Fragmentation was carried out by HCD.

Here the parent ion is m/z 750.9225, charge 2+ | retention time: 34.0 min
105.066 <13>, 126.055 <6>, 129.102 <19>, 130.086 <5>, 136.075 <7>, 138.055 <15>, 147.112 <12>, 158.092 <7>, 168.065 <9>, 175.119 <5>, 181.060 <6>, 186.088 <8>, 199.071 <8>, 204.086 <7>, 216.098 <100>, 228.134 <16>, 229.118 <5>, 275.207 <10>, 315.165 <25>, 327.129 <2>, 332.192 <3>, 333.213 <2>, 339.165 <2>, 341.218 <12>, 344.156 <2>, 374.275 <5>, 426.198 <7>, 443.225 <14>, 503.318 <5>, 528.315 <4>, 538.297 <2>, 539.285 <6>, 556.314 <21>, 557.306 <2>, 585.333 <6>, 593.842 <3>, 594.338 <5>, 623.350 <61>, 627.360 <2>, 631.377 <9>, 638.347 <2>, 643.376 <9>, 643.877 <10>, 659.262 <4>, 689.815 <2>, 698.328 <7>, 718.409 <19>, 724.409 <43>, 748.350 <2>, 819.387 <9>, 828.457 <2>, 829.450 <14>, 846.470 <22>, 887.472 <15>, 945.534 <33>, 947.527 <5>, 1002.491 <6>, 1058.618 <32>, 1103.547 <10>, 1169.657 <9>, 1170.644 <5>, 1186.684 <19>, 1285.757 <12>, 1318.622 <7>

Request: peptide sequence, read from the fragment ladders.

In neutral form, the 2+ precursor at m/z 750.9225 has a mass of 1499.830 Da.

y ladder, starting at 19.018 for water plus a proton, read from the C-terminus:
y1 147.112: +128.094 = K
y2 275.207: +128.095 = K
y3 374.275: +99.068 = V
y4 503.318: +129.043 = E
y 631.377: +128.059 = a gap (could be Q, or A + G, in either order)
y 718.409: +87.032 = S
y 846.470: +128.061 = Q
y 945.534: +99.064 = V
y 1058.618: +113.084 = L/I
y 1186.684: +128.066 = Q
Beyond the last y ion, up to the whole peptide (MH+): 314.15 = a gap (could be Q + W, in either order)

b ions, from the N-terminus, starting at a proton (1.007):
b2 216.098: +215.091 = a gap (could be N + T, or Q + S, in either order)
b3 315.165: +99.067 = V
b4 443.225: +128.060 = Q

From these steps alone: <215.091>VQLVQS<128.059>EVKK. L stands for leucine or isoleucine, which have the same mass.

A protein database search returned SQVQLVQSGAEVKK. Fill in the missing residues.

SQ weighs 215.091, for the gap of 215.091.
GA weighs 128.059, for the gap of 128.059.
Peptide mass: 1499.831 Da (calculated).

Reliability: 0.99
Peaks accounted for:
- y1-18, 129.102
- y1-17, 130.086
- y1, 147.112
- b2-17, 199.071
- b2, 216.098
- int QV, 228.134
- int EV, 229.118
- y2, 275.207
- b3, 315.165
- int VQL, 341.218
- int QSGA, 344.156
- y3, 374.275
- b4-17, 426.198
- b4, 443.225
- y4, 503.318
- b5-18, 538.297
- b5-17, 539.285
- y11-17(2+), 585.333
- y11(2+), 593.842
- y6, 631.377
- b6-17, 638.347
- y12(2+), 643.376
- y12(2+) 13C, 643.877
- y7, 718.409
- y8-18, 828.457
- y8, 846.470
- y9, 945.534
- y10, 1058.618
- y11-17, 1169.657
- y11, 1186.684